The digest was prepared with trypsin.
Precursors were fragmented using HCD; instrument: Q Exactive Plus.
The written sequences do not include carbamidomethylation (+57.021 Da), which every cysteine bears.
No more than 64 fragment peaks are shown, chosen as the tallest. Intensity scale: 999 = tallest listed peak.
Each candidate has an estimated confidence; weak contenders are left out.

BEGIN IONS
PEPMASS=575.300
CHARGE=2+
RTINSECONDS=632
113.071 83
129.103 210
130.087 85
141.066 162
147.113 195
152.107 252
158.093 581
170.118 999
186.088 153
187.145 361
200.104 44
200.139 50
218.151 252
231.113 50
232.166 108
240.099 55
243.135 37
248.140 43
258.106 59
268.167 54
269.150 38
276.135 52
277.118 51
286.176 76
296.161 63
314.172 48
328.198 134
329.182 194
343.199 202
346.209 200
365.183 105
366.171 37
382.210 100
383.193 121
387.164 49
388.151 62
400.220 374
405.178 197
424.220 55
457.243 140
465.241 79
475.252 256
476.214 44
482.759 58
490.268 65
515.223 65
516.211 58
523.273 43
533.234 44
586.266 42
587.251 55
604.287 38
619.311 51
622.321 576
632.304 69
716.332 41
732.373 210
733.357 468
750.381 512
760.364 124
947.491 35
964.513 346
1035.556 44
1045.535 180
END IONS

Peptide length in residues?
9 residues long.

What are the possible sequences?
  NAK[hydroxyisobutyryl]QFEQAK [fairly confident]

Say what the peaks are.
y1-H2O 129.103; y1-NH3 130.087; y1 147.113; a2 158.093; b2 186.088; internal-QA 200.104; y2-H2O 200.139; y2 218.151; internal-QF-CO 248.140; internal-QF 276.135; internal-FE 277.118; internal-AK[hydroxyisobutyryl] 286.176; y3-H2O 328.198; y3-NH3 329.182; internal-K[hydroxyisobutyryl]Q 343.199; y3 346.209; b3-H2O 382.210; b3-NH3 383.193; internal-QFE-H2O 387.164; b3 400.220; internal-QFE 405.178; y4-H2O 457.243; y4 475.252; internal-FEQA 476.214; y7++ 482.759; internal-K[hydroxyisobutyryl]QF 490.268; internal-QFEQ 533.234; internal-K[hydroxyisobutyryl]QFE 619.311; y5 622.321; y6-H2O 732.373; y6-NH3 733.357; y6 750.381; y7-NH3 947.491; y7 964.513; y8 1035.556